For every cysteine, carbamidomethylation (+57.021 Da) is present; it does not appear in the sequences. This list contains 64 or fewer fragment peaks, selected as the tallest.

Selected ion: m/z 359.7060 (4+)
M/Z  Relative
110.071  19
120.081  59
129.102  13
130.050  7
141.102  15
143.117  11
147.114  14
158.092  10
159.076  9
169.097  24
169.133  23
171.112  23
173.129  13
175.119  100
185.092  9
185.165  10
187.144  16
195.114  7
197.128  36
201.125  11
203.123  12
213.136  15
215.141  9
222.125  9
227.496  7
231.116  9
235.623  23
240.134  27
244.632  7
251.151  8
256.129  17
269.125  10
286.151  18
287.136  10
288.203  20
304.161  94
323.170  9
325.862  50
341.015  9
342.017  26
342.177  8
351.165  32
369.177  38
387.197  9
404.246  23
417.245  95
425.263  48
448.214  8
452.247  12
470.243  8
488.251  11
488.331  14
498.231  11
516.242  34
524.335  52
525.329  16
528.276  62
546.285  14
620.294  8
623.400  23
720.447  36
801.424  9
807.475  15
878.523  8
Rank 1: AVTLLHSHTITSR [0.55]; alternatively KPHERKQNLER as its M+1 isotope [0.15]
Annotation for the leading candidate: 110.071 = immonium H; 143.117 = a2; 158.092 = y1-NH3; 171.112 = b2; 175.119 = y1; 801.424 = y7

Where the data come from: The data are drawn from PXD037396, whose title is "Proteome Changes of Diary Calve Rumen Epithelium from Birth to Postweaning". Organism of origin: Bos taurus. Conditions of this sample: strain: Holstein; material: rumen epithelium. Digest: trypsin. MS/MS on Q Exactive HF, fragmentation by HCD.